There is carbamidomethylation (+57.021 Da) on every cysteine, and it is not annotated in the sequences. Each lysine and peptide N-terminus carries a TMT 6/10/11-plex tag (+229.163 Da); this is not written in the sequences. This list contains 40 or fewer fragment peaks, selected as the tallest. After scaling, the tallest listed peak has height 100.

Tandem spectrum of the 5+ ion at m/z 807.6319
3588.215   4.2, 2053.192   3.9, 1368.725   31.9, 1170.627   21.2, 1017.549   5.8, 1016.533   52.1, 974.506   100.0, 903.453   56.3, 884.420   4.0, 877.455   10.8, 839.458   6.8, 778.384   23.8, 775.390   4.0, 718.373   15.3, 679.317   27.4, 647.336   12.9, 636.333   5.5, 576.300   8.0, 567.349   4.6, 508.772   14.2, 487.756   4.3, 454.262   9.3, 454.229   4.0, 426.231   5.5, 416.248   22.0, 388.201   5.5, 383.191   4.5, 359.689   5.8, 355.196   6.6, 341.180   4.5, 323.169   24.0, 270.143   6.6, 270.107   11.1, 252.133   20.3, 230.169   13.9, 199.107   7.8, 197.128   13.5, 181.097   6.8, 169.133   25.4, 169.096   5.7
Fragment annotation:
679.317 → y6
778.384 → y7
877.455 → y8
974.506 → y9
487.756 → y9 2+
1170.627 → y11
1368.725 → y13
576.300 → b3
647.336 → b4
718.373 → b5
775.390 → b6
903.453 → b7
1016.533 → b8
839.458 → b7-CH4SO
169.096 → int PA
169.133 → int PV-CO
181.097 → int PT-H2O
197.128 → int PV
199.107 → int PT
252.133 → int PAT-H2O
270.107 → int PDG
270.143 → int PAT
341.180 → int PATA
383.191 → int PDGL
454.229 → int PDGLA
454.262 → int PATAL
567.349 → int PATALL
230.169 → whole tag
Best match: AM[Oxidation]QAAGQIPATALLPTMTPDGLAVTPTPVPVVGSQMTR
Estimated confidence: 0.90
Not ruled out: none close
Modifications: oxidation on M2
Chemical formula: C173[13C]4H298N45[15N]O54S3
Error: -0.5 ppm
Explained intensity: 83%
Cleavages seen: 12 of 37
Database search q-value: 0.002
Protein's organism: Homo sapiens
Neutral mass: 4033.123 Da
Residues the ladder does not order: A1-Q3, P9-T25, P26-T27, P28-V29, G33-R38

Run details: Organism(s): Homo sapiens. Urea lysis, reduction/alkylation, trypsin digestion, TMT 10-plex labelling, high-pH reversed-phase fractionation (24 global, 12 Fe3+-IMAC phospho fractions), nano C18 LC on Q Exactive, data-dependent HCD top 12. Experimental condition: strain: hiPSC-derived retinal pigment epithelium (from IMR-90 fibroblast iPSCs); material: cells. Cleaved with trypsin. Acquisition was done on Q Exactive. Where isotope peaks gave a fragment's charge, it was converted to its singly charged m/z.